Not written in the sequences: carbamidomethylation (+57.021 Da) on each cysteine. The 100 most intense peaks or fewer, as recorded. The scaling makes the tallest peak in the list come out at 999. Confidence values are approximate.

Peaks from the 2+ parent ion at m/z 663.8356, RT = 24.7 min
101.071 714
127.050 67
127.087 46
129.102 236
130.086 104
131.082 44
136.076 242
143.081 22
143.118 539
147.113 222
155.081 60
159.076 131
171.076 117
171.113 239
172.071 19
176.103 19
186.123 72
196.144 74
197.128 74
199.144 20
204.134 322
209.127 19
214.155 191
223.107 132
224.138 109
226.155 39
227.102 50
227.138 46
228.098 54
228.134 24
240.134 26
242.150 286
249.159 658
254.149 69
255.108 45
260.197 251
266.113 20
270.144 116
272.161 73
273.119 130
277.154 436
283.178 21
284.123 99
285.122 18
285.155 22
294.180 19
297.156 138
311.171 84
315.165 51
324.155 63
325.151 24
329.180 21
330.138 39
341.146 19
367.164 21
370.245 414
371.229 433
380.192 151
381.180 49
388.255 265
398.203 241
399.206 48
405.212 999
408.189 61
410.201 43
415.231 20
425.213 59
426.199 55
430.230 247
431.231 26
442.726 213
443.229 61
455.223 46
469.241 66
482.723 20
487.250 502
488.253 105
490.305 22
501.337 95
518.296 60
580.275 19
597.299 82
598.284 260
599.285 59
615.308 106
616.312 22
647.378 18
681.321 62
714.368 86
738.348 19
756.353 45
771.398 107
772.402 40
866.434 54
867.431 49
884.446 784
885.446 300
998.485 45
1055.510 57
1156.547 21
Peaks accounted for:
147.113 y1
204.134 y2
430.230 y4
487.250 y5
615.308 y6
771.398 y8
884.446 y9
442.726 y9^2
998.485 y10
1055.510 y11
1156.547 y12
171.113 b2
272.161 b3
329.180 b4
129.102 y1-18
130.086 y1-17
186.123 y2-18
315.165 y3-18
469.241 y5-18
597.299 y6-18
598.284 y6-17
866.434 y9-18
254.149 b3-18
311.171 b4-18
425.213 b5-18
426.199 b5-17
143.118 a2
255.108 internal TGN-18
266.113 internal GPE-18
270.144 internal P(ox)GV
273.119 internal TGN
284.123 internal GPE
285.155 internal GVQ
341.146 internal GPEG
398.203 internal P(ox)GVQ
455.223 internal P(ox)GVQG
101.071 Imm-Q
399.206 internal P(ox)GVQ iso1
431.231 y4 iso1
443.229 y9^2 iso1
488.253 y5 iso1
599.285 y6-17 iso1
616.312 y6 iso1
772.402 y8 iso1
867.431 y9-18 iso1
885.446 y9 iso1
Proposed peptide: GLTGNP(ox)GVQGPEGK
How sure: 0.90
Other possibilities: none
Monoisotopic mass: 1325.6575 Da
Precursor mass error: -0.7 ppm
Share of listed intensity explained: 51%
Bond coverage: 10 of 13
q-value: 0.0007
Neutral mass: 1325.657 Da

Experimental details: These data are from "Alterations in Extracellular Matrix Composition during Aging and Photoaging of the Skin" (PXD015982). The analysed material came from Homo sapiens. Cryo-milled skin was extracted step-wise into a cellular fraction (NaCl/CHAPS), a soluble ECM fraction (chaotrope) and an insoluble ECM fraction (CNBr digest). Each fraction was digested by FASP with trypsin and analysed by nanoLC C18 120-min gradient on an LTQ Orbitrap Velos with top-20 CID. Sample details: material: skin, hip. Protease: trypsin. Acquisition instrument: LTQ Orbitrap Velos.